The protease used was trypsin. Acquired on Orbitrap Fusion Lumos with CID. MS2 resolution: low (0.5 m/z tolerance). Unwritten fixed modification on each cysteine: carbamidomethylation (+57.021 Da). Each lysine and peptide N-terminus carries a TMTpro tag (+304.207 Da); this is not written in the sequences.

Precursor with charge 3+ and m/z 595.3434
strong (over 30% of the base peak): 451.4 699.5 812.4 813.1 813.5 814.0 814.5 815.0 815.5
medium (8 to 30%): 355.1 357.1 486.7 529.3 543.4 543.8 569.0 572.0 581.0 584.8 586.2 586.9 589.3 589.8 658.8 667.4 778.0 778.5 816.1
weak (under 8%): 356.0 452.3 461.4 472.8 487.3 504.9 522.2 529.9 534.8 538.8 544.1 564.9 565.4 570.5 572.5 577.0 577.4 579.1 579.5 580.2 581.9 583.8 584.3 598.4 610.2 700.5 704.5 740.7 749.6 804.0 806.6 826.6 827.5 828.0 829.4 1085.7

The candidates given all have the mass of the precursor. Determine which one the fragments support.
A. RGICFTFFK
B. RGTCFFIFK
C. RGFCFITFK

(C)
Count of matched b and y ions: 5 for A, 6 for B and 9 for C.

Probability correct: 98%
Assignments: 451.4 [y1], 452.3 [y1 iso1], 461.4 [b1], 486.7 [b5^2], 543.4 [b6^2], 584.8 [b7-H2O^2], 589.8 [prec-H2O^3], 598.4 [y2], 667.4 [b8^2], 699.5 [y3], 700.5 [y3 iso1], 812.4 [y4], 1085.7 [b6]